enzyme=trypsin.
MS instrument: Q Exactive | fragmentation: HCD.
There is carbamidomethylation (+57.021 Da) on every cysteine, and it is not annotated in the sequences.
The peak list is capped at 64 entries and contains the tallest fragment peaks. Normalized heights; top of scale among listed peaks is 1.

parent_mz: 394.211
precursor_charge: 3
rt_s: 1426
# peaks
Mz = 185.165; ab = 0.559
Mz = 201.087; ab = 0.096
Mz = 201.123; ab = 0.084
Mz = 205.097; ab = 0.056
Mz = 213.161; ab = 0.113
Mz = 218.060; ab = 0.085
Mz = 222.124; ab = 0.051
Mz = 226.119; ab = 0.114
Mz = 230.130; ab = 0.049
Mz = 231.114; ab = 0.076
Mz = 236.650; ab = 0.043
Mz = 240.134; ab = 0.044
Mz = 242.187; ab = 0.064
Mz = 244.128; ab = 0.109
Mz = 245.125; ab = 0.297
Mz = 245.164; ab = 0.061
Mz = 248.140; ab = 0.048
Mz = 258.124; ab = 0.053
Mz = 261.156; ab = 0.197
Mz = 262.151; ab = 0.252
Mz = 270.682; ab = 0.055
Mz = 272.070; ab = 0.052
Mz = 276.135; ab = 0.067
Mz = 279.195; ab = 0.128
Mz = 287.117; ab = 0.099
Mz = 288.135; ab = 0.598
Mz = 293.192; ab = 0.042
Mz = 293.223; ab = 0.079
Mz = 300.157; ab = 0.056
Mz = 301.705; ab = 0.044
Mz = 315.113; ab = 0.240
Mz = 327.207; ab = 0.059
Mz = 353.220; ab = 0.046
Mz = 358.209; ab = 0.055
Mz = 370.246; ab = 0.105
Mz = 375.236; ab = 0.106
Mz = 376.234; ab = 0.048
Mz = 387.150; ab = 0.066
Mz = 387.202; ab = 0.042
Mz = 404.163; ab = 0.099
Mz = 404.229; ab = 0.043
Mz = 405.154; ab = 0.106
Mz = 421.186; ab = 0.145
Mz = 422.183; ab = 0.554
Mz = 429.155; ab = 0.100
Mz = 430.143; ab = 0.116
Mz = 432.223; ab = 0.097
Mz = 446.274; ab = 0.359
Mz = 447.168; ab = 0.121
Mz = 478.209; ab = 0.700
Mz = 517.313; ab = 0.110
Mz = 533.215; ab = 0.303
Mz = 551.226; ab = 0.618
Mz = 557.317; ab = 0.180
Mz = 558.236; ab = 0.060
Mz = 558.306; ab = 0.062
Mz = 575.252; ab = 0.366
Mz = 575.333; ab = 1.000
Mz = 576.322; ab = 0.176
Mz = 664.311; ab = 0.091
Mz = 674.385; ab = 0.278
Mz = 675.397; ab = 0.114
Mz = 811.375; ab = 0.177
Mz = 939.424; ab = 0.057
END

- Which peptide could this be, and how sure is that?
  LKQFLECSR
P(correct): 0.99

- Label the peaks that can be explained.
  242.187 b2, 245.125 y2-17, 262.151 y2, 353.220 b3-17, 370.246 b3, 404.229 int. KQF, 405.154 y3-17, 422.183 y3, 517.313 b4, 533.215 y4-18, 551.226 y4, 664.311 y5, 811.375 y6

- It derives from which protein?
  Importin-11 (IPO11, Q9UI26), residues 246 to 254.